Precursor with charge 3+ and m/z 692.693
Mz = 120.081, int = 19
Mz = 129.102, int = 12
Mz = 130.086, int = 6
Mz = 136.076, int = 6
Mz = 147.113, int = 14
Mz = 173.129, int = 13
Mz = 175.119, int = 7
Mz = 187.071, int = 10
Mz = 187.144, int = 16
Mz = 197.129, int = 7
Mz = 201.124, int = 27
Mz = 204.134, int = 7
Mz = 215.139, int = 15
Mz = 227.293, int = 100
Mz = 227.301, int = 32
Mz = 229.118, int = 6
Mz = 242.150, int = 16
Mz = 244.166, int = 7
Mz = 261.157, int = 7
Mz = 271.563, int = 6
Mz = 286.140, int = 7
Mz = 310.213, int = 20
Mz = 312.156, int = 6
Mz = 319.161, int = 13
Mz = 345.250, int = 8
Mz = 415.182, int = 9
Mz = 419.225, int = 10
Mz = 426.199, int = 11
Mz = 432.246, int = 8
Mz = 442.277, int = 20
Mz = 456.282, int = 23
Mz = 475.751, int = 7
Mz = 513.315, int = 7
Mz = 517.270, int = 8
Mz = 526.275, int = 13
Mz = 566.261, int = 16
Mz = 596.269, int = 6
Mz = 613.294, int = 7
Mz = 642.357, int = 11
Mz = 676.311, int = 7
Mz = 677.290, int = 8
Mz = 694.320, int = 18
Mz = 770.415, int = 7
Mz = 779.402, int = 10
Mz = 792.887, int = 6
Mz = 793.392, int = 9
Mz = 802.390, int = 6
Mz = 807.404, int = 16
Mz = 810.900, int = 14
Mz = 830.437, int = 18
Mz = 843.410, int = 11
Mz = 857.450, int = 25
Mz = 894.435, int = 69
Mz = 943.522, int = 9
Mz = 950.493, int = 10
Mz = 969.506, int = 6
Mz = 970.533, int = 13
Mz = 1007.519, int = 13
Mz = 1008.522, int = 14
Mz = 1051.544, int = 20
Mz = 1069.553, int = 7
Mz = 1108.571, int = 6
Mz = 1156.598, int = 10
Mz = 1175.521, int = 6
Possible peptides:
1. LTLQPVDNSTISLQM(+15.99)GTNK - 99%
Bonds covered: 11 of 18
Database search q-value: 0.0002
Taxon: Homo sapiens
Precursor neutral mass: 2075.057 Da
Stretches of unproven order: L1-T2, L3-Q4, P5-S9, G16-T17
What each peak is: 147.11 [y1+], 261.16 [y2+], 419.23 [y4+], 566.26 [y5+], 694.32 [y6+], 807.40 [y7+], 894.44 [y8+], 1007.52 [y9+], 1108.57 [y10+], 810.90 [y15++], 215.14 [b2+], 456.28 [b4+], 1069.55 [b10+], 129.10 [y1-H2O+], 130.09 [y1-NH3+], 676.31 [y6-H2O+], 677.29 [y6-NH3+], 830.44 [y8-CH4SO+], 943.52 [y9-CH4SO+], 802.39 [y15-NH3++], 197.13 [b2-H2O+], 310.21 [b3-H2O+], 950.49 [b9-H2O+], 1051.54 [b10-H2O+], 187.14 [a2+], 312.16 [internal PVD], 426.20 [internal PVDN], 1008.52 [y9+ iso1]
Probable second peptide in the scan: DLGELSQEAPGLR (2+), giving 175.12 [y1+], 229.12 [b2+], 286.14 [b3+], 415.18 [b4+], 442.28 [y4+], 513.32 [y5+], 642.36 [y6+], 770.42 [y7+], 857.45 [y8+], 970.53 [y9+], 1156.60 [y11+]

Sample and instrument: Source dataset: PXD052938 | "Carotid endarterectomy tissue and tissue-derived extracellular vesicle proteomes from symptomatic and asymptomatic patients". Sample from Homo sapiens. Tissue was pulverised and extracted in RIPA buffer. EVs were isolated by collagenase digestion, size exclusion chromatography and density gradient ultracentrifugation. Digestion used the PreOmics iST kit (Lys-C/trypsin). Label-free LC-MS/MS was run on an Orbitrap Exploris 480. The digestion used trypsin. Fragment spectra were generated by HCD and measured on Orbitrap Exploris 480.